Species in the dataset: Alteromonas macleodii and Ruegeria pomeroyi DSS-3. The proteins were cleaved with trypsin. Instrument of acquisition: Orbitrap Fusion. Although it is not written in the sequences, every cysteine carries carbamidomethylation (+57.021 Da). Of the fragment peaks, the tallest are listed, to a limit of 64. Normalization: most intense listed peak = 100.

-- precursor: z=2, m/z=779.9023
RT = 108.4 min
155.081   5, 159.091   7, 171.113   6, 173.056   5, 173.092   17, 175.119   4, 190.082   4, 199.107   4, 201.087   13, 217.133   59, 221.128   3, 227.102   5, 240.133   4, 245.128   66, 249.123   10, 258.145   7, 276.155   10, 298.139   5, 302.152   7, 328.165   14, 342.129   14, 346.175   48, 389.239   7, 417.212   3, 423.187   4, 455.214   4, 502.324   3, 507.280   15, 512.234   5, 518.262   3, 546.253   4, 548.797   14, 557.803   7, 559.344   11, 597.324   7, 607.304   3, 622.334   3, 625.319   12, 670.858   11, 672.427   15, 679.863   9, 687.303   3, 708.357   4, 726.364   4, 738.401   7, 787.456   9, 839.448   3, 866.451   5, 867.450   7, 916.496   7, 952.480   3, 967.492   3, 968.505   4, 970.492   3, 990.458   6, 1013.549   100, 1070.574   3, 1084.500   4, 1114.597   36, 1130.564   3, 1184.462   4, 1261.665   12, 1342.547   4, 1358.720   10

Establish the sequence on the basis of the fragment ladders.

The precursor m/z of 779.9023 at charge 2+ translates to a neutral mass of 1557.790 Da.

The y ions, taken from the C-terminus, build up from water plus a proton (19.018):
y2 276.155: +257.137 = a gap (could be E + K, or R + T, in either order)
y3 389.239: +113.084 = L/I
y4 502.324: +113.085 = L/I
y5 559.344: +57.020 = G
y6 672.427: +113.083 = L/I
y7 787.456: +115.029 = D
y8 916.496: +129.040 = E
y9 1013.549: +97.053 = P
y10 1114.597: +101.048 = T
y11 1261.665: +147.068 = F
y12 1358.720: +97.055 = P
From the last y ion up to MH+: 200.08 = a gap (could be A + E, in either order)

b ladder as read from the N-terminus, with a proton (1.007) as the base:
b2 201.087: +200.080 = a gap (could be A + E, in either order)
b3 298.139: +97.052 = P
b5 546.253: +248.114 = a gap (could be F + T, in either order)

These steps get as far as {200.080}PFTPEDLGLL{257.137}, leaving the gaps open. Any L could be I.

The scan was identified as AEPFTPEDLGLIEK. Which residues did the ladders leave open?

AE weighs 200.080, for the gap of 200.080.
EK weighs 257.138, for the gap of 257.137.
Calculated mass 1557.793 Da; observed 1557.790 Da.

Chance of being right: 0.99
Peaks accounted for: [(171.113, "int LG"), (173.092, "a2"), (199.107, "int TP"), (201.087, "b2"), (217.133, "int PF-CO"), (221.128, "int FT-CO"), (227.102, "int EP"), (245.128, "int PF"), (249.123, "int FT"), (258.145, "y2-H2O"), (276.155, "y2"), (298.139, "b3"), (328.165, "int PFT-H2O"), (342.129, "int PED"), (346.175, "int PFT"), (389.239, "y3"), (455.214, "int PEDL"), (502.324, "y4"), (507.280, "y9++"), (512.234, "int PEDLG"), (518.262, "a5"), (546.253, "b5"), (548.797, "y10-H2O++"), (557.803, "y10++"), (559.344, "y5"), (622.334, "y11-H2O++"), (625.319, "int PEDLGL"), (670.858, "y12-H2O++"), (672.427, "y6"), (679.863, "y12++"), (787.456, "y7"), (916.496, "y8"), (1013.549, "y9"), (1114.597, "y10"), (1261.665, "y11"), (1358.720, "y12")]